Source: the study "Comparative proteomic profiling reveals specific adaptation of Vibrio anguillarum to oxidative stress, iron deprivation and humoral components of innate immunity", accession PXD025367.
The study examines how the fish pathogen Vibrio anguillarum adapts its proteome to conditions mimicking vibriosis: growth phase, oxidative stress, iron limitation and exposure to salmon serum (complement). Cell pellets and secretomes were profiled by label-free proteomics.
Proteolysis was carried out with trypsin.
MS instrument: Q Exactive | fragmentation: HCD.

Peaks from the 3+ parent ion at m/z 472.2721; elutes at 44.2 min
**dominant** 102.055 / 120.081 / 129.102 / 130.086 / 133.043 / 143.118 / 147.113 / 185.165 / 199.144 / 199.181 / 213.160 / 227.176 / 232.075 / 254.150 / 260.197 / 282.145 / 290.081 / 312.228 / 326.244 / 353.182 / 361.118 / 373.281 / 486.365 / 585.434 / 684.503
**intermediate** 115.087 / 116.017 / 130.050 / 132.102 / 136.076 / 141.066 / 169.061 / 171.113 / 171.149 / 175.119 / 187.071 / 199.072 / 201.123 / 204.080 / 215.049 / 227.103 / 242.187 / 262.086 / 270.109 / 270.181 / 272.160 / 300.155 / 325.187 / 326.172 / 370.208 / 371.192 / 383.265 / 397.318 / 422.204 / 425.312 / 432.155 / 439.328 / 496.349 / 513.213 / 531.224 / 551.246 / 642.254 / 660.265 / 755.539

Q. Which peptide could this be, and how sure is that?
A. EGIAC(+57.02)EAVVLLIK (0.99)

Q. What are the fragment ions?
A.
m/z 147.113: y1
m/z 260.197: y2
m/z 373.281: y3
m/z 486.365: y4
m/z 585.434: y5
m/z 684.503: y6
m/z 755.539: y7
m/z 187.071: b2
m/z 300.155: b3
m/z 371.192: b4
m/z 531.224: b5
m/z 660.265: b6
m/z 129.102: y1-H2O
m/z 130.086: y1-NH3
m/z 242.187: y2-H2O
m/z 169.061: b2-H2O
m/z 282.145: b3-H2O
m/z 353.182: b4-H2O
m/z 513.213: b5-H2O
m/z 642.254: b6-H2O
m/z 102.055: a1
m/z 272.160: a3
m/z 143.118: int GI-CO
m/z 171.113: int GI
m/z 171.149: int VV-CO
m/z 185.165: int VL-CO
m/z 199.144: int VV
m/z 199.181: int LL-CO
m/z 204.080: int AC(+57.02)-CO
m/z 213.160: int VL
m/z 227.176: int LL
m/z 232.075: int AC(+57.02)
m/z 262.086: int C(+57.02)E-CO
m/z 270.181: int AVV
m/z 290.081: int C(+57.02)E
m/z 312.228: int VVL
m/z 326.244: int VLL
m/z 361.118: int AC(+57.02)E
m/z 383.265: int AVVL
m/z 425.312: int VVLL
m/z 432.155: int AC(+57.02)EA
m/z 439.328: int VLLI
m/z 133.043: imm(C(cam))

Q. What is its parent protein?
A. 2-C-methyl-D-erythritol 2,4-cyclodiphosphate synthase (ispF, A0A191W1E9), residues 145 to 157.

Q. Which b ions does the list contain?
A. b2, b3, b4, b5 and b6.

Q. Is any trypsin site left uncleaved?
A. No site was missed.